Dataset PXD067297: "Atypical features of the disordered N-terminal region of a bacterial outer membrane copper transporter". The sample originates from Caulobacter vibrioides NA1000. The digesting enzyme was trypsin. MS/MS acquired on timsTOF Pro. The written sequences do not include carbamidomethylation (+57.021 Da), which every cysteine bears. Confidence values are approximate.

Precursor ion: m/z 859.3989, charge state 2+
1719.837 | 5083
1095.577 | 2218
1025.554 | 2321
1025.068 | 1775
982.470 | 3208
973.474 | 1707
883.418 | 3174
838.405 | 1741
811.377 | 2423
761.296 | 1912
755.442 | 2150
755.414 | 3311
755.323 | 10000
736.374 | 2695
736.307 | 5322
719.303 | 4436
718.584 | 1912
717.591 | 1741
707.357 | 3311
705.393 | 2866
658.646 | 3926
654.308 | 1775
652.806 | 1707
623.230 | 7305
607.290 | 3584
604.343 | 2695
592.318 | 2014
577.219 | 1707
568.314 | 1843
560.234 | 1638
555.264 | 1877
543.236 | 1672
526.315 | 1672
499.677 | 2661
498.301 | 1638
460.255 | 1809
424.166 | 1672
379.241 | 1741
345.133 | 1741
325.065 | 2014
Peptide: TGADDYLVKPFSFEE
Probability: 90%
Lower-ranked matches: none
Precursor mass error: -2.9 ppm; Matched intensity: 32%; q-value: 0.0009; Protein's organism: Caulobacter vibrioides
Labelled peaks:
y(3) 424.166
y(6) 755.323
y(7) 883.418
y(8) 982.470
y(9) 1095.577
b(6) 623.230
b(7) 736.307
int KPFS 460.255